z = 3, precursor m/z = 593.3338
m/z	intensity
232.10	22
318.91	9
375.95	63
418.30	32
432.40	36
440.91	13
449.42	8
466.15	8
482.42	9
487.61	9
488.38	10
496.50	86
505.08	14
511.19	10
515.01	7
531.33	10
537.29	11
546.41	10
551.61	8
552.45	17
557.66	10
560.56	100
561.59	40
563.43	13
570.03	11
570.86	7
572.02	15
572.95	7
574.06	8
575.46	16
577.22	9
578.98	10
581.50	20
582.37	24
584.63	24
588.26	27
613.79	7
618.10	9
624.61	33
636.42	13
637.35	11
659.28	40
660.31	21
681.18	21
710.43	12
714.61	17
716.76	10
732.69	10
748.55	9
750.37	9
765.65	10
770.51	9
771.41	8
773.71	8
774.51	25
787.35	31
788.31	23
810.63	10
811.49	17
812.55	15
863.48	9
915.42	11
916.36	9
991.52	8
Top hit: [+229.1629]-VHAVNLQQAGLADGR
Probability: 0.99
Modifications: a TMT 6/10/11-plex tag on the N-terminus
Calculated mass: 1776.9798 Da
Precursor mass error: -0.1 ppm
Matched intensity: 54%
Bond coverage: 10 of 14
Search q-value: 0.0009
Source protein: Thrombospondin-3 (Thbs3, Q05895)
Position in protein: 107-121
Taxon: Mus musculus
Neutral mass: 1776.980 Da
Order not fixed by the main ion series: V1-A3, A12-D13, G14-R15
Labelled peaks: 232.10 -> y2, 318.91 -> b4^2, 375.95 -> b5^2, 418.30 -> y4, 432.40 -> b6^2, 449.42 -> y9-H2O^2, 496.50 -> b7^2, 515.01 -> y10^2, 531.33 -> y5, 537.29 -> b3, 560.56 -> b8^2, 572.02 -> y11^2, 588.26 -> y6, 624.61 -> b10^2, 636.42 -> b4, 659.28 -> y7, 660.31 -> y7 iso1, 681.18 -> b11^2, 750.37 -> b5, 787.35 -> y8, 863.48 -> b6, 915.42 -> y9, 991.52 -> b7

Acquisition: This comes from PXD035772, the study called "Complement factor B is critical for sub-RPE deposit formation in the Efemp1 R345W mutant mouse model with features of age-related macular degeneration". Sample from Mus musculus. The proteins were cleaved with trypsin. These are CID spectra acquired on Orbitrap Fusion Lumos. Low-resolution MS/MS; allow 0.5 m/z on fragment masses.